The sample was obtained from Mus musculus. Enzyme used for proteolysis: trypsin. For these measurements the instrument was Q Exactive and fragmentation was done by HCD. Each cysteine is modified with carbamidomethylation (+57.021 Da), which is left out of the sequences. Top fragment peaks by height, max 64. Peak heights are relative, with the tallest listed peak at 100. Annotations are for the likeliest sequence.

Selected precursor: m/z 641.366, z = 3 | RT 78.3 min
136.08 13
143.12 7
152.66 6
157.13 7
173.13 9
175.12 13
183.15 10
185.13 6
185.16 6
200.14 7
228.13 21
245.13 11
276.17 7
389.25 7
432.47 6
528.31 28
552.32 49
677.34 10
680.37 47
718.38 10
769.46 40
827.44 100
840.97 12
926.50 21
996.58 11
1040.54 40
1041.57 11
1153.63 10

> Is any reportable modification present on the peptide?
None to report.

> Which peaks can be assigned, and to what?
175.12 (y1); 276.17 (y2); 389.25 (y3); 552.32 (y4); 680.37 (y5); 827.44 (y6); 926.50 (y7); 1040.54 (y8); 1153.63 (y9); 840.97 (y15(2+)); 528.31 (b6); 769.46 (b8); 996.58 (b10); 157.13 (internal AI-CO); 185.13 (internal AI); 200.14 (internal LN-CO); 228.13 (internal LN); 136.08 (immonium Y)

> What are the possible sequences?
- KIGGTAIQLNVFQYLTR, 99%

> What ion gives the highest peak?
m/z 827.44 is due to y6, that is, the last 6 residues (FQYLTR), charge 1+.

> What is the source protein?
Nucleoporin NUP188 (Nup188, Q6ZQH8), residues 344 to 360.

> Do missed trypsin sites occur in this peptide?
Cleavage was missed after K1, for a total of 1.

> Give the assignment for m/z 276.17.
The annotation at m/z 276.17 is y2, which stands for the last 2 residues (TR), charge 1+.